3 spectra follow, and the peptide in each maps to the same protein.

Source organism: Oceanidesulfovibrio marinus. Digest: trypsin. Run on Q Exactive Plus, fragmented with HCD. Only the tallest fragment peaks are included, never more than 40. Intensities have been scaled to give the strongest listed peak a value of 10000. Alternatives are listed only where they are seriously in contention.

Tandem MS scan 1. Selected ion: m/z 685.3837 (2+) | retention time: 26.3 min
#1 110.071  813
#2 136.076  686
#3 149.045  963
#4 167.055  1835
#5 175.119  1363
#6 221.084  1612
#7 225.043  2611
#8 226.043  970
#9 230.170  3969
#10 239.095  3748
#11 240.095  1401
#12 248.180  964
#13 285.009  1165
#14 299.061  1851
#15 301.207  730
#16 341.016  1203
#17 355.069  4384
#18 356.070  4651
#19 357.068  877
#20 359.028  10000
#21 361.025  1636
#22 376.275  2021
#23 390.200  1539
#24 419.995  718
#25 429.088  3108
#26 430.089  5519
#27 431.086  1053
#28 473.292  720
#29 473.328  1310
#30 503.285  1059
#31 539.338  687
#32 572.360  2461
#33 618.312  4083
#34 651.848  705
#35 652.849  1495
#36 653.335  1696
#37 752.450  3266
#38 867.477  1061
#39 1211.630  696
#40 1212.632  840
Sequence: [TMT6plex]-C[Carbamidomethyl]LDGGVYK[TMT6plex] (near certain, 99%)
Assigned peaks:
| m/z | ion |
|---|---|
| 136.076 | Imm-Y |
| 230.170 | whole tag |
| 376.275 | y(1) |
| 390.200 | b(1) |
| 503.285 | b(2) |
| 539.338 | y(2) |
| 618.312 | b(3) |
| 752.450 | y(5) |
| 867.477 | y(6) |

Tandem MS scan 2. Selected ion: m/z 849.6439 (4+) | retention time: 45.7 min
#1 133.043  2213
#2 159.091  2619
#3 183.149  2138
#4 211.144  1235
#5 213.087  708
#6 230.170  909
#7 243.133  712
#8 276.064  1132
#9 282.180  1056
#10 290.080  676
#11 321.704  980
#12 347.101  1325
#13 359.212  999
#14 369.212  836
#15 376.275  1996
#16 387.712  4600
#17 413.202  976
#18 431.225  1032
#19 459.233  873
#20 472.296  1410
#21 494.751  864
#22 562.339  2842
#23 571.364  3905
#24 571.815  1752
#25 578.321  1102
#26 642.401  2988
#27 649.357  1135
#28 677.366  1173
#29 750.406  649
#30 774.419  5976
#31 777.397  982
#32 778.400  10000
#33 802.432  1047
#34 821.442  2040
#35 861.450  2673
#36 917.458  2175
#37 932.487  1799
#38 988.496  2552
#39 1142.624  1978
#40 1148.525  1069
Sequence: [TMT6plex]-EIVAC[Carbamidomethyl]DAC[Carbamidomethyl]SGDC[Carbamidomethyl]EWLEEPIASPDGEK[TMT6plex] (near certain, 99%)
Assigned peaks:
| m/z | ion |
|---|---|
| 133.043 | Imm-C(cam) |
| 159.091 | Imm-W |
| 183.149 | int(PI-CO) |
| 211.144 | int(PI) |
| 213.087 | int(PD) |
| 230.170 | whole tag |
| 243.133 | int(LE) |
| 276.064 | int(C[Carbamidomethyl]D) |
| 282.180 | int(PIA) |
| 290.080 | int(C[Carbamidomethyl]E) |
| 347.101 | int(AC[Carbamidomethyl]D) |
| 359.212 | b(1) |
| 369.212 | int(PIAS) |
| 376.275 | y(1) |
| 387.712 | y(5)^2 |
| 431.225 | y(6)^2 |
| 472.296 | b(2) |
| 562.339 | y(3) |
| 571.364 | b(3) |
| 571.815 | y(9)^2 |
| 642.401 | b(4) |
| 677.366 | y(4) |
| 774.419 | y(5) |
| 802.432 | b(5) |
| 861.450 | y(6) |
| 917.458 | b(6) |
| 932.487 | y(7) |
| 988.496 | b(7) |
| 1142.624 | y(9) |
| 1148.525 | b(8) |

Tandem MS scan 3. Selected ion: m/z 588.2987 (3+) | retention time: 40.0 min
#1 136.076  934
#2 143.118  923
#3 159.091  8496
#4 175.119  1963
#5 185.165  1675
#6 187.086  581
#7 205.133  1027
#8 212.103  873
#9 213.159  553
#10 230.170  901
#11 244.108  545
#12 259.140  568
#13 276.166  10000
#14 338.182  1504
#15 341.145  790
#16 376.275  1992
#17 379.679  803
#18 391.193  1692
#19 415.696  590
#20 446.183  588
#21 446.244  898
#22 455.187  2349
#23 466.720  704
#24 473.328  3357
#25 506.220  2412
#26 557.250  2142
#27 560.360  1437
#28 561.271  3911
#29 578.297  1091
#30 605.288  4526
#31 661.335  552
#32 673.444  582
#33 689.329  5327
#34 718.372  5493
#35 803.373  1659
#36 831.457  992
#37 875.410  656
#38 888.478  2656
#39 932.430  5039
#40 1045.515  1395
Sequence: [TMT6plex]-TDDQWGIIVDDTR (near certain, 99%)
Assigned peaks:
| m/z | ion |
|---|---|
| 159.091 | Imm-W |
| 175.119 | y(1) |
| 185.165 | int(IV-CO) |
| 213.159 | int(IV) |
| 230.170 | whole tag |
| 244.108 | int(WG) |
| 259.140 | y(2)-NH3 |
| 276.166 | y(2) |
| 391.193 | y(3) |
| 446.244 | b(2) |
| 506.220 | y(4) |
| 561.271 | b(3) |
| 605.288 | y(5) |
| 661.335 | a(4) |
| 689.329 | b(4) |
| 718.372 | y(6) |
| 831.457 | y(7) |
| 875.410 | b(5) |
| 888.478 | y(8) |
| 932.430 | b(6) |
| 1045.515 | b(7) |

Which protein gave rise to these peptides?
WD40 repeat domain-containing protein (DQK91_09075, A0A6P1ZGB4).

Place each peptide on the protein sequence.
EIVACDACSGDCEWLEEPIASPDGEK (15-40), TDDQWGIIVDDTR (332-344), CLDGGVYK (407-414).

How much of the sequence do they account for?
Coverage = 47/423 residues = 11%.